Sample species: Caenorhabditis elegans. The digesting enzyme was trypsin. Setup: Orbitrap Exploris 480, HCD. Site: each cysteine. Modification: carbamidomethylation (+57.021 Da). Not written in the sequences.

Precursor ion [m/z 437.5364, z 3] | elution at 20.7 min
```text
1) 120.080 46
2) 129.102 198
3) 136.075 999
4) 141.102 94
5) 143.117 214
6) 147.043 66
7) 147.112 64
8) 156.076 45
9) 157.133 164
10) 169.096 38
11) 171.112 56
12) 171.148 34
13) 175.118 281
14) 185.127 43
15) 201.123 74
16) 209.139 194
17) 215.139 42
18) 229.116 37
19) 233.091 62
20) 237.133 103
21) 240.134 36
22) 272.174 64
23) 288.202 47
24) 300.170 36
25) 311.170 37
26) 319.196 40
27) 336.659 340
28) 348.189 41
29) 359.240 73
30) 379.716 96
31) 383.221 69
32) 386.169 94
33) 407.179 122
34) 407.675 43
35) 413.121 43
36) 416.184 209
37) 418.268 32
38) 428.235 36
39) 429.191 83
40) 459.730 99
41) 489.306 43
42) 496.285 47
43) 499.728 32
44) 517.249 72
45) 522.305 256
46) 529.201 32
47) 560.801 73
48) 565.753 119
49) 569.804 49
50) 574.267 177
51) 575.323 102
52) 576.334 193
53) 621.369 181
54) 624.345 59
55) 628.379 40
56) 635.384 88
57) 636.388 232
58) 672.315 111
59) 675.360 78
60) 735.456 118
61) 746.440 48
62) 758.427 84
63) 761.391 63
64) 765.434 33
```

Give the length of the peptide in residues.
Peptide length = 10 residues.

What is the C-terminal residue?
The residue is arginine (R).

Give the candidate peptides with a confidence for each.
YNDCHVYAIR
Assignment confidence: 0.99

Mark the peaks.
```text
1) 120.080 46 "none"
2) 129.102 198 "none"
3) 136.075 999 "immonium Y"
4) 141.102 94 "none"
5) 143.117 214 "none"
6) 147.043 66 "none"
7) 147.112 64 "none"
8) 156.076 45 "none"
9) 157.133 164 "none"
10) 169.096 38 "none"
11) 171.112 56 "none"
12) 171.148 34 "none"
13) 175.118 281 "y1"
14) 185.127 43 "none"
15) 201.123 74 "none"
16) 209.139 194 "none"
17) 215.139 42 "none"
18) 229.116 37 "none"
19) 233.091 62 "none"
20) 237.133 103 "none"
21) 240.134 36 "none"
22) 272.174 64 "none"
23) 288.202 47 "y2"
24) 300.170 36 "none"
25) 311.170 37 "none"
26) 319.196 40 "none"
27) 336.659 340 "none"
28) 348.189 41 "int(YAI)"
29) 359.240 73 "y3"
30) 379.716 96 "y6(2+)"
31) 383.221 69 "none"
32) 386.169 94 "none"
33) 407.179 122 "none"
34) 407.675 43 "none"
35) 413.121 43 "int(DCH)"
36) 416.184 209 "none"
37) 418.268 32 "none"
38) 428.235 36 "none"
39) 429.191 83 "none"
40) 459.730 99 "y7(2+)"
41) 489.306 43 "none"
42) 496.285 47 "none"
43) 499.728 32 "none"
44) 517.249 72 "y8(2+)"
45) 522.305 256 "y4"
46) 529.201 32 "none"
47) 560.801 73 "none"
48) 565.753 119 "y9-NH3(2+)"
49) 569.804 49 "none"
50) 574.267 177 "y9(2+)"
51) 575.323 102 "none"
52) 576.334 193 "none"
53) 621.369 181 "y5"
54) 624.345 59 "none"
55) 628.379 40 "none"
56) 635.384 88 "none"
57) 636.388 232 "none"
58) 672.315 111 "none"
59) 675.360 78 "none"
60) 735.456 118 "none"
61) 746.440 48 "none"
62) 758.427 84 "y6"
63) 761.391 63 "none"
64) 765.434 33 "none"
```

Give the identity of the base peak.
m/z 136.075 is identified as immonium Y, representing the immonium ion of tyrosine.

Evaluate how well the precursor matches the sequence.
Taking 437.5364 as the calculated m/z, the error equals 0.0 ppm.

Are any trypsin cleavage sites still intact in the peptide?
None.